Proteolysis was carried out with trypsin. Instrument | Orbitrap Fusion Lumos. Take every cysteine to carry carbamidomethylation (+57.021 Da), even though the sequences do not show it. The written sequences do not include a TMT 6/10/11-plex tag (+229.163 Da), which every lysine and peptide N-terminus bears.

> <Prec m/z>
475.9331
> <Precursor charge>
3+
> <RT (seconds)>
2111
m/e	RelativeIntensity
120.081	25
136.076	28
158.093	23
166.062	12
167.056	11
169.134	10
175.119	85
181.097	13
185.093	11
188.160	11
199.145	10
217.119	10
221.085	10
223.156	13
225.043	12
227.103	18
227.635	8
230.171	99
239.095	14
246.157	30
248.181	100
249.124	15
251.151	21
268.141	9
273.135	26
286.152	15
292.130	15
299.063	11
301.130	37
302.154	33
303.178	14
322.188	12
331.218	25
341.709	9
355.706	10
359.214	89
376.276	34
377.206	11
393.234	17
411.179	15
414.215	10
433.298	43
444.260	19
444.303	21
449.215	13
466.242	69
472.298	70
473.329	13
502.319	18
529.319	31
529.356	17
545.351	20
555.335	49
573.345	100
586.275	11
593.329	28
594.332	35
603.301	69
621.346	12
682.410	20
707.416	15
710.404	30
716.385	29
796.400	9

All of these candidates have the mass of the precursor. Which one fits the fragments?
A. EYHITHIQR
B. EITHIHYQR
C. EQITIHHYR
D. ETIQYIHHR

B (EITHIHYQR). For the b and y ions, the match counts are 3 for A, 11 for B, 2 for C and 3 for D.

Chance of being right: 0.99
Assignments: imm. Y (136.076) | y1-NH3 (158.093) | y1 (175.119) | int(HI-CO) (223.156) | cleaved tag (230.171) | int(HI) (251.151) | int(HY-CO) (273.135) | y2-NH3 (286.152) | int(YQ) (292.130) | int(HY) (301.130) | y4²⁺ (302.154) | y2 (303.178) | a1 (331.218) | b4²⁺ (355.706) | b1 (359.214) | int(IHY) (414.215) | a2 (444.303) | y3-NH3 (449.215) | y3 (466.242) | b2 (472.298) | a3 (545.351) | b3-H2O (555.335) | b3 (573.345) | y4-NH3 (586.275) | y4 (603.301) | a4 (682.410) | b4 (710.404) | y5 (716.385)